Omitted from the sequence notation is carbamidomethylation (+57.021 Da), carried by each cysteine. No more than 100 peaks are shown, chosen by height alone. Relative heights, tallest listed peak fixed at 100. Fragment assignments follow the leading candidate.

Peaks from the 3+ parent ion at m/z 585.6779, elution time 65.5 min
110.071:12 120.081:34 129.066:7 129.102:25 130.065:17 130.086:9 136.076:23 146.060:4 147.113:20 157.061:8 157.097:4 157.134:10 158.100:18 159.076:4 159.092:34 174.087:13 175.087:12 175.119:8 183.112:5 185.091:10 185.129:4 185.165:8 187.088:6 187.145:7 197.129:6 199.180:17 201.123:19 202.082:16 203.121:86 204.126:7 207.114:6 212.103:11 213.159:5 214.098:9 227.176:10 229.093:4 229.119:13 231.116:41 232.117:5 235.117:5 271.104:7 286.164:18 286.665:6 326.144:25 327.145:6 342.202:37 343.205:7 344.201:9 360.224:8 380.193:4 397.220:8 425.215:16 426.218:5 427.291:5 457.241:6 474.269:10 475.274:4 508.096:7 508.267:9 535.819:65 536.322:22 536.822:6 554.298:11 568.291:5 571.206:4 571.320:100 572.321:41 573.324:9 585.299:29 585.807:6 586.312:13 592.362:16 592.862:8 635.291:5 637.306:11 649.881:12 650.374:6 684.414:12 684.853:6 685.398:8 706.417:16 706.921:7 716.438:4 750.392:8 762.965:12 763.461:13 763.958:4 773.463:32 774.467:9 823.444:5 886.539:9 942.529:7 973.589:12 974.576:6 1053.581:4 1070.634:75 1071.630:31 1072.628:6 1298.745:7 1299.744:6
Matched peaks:
mz,ion
129.102,y1-H2O
130.086,y1-NH3
147.113,y1
203.121,a2
204.126,a2 isotope
231.116,b2
232.117,b2 isotope
342.202,int. LLD
343.205,int. LLD isotope
344.201,b3
535.819,y10²⁺
536.322,y10²⁺ isotope
536.822,y10²⁺ 2nd isotope
554.298,b5-H2O
592.362,y11²⁺
592.862,y11²⁺ isotope
649.881,y12²⁺
685.398,b6
706.417,y13²⁺
706.921,y13²⁺ isotope
716.438,y6
762.965,y14²⁺
763.461,y14²⁺ isotope
763.958,y14²⁺ 2nd isotope
773.463,y7
774.467,y7 isotope
886.539,y8
973.589,y9
1070.634,y10
1071.630,y10 isotope
1072.628,y10 2nd isotope
1298.745,y12
1299.744,y12 isotope
Candidate peptides: {"MVLLDLPSIGSQVVRK": "near certain"}
Modified residues: none; Cleavages seen: 10 of 15; Order taken from the database: M1-V2, S11-R15

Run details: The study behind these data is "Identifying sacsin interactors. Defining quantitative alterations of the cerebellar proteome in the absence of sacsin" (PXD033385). The study's record names Homo sapiens and Mus musculus. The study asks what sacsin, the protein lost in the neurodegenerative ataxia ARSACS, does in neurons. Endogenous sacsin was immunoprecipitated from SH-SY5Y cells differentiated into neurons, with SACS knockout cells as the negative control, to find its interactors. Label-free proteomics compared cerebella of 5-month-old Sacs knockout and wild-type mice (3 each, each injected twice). Sample conditions: strain: C57BL/6; material: cerebellum; genotype: Sacs knockout; extract: whole tissue lysate (8 M urea); method: Orbitrap Exploris 480. Protease: trypsin. The method of fragmentation was HCD.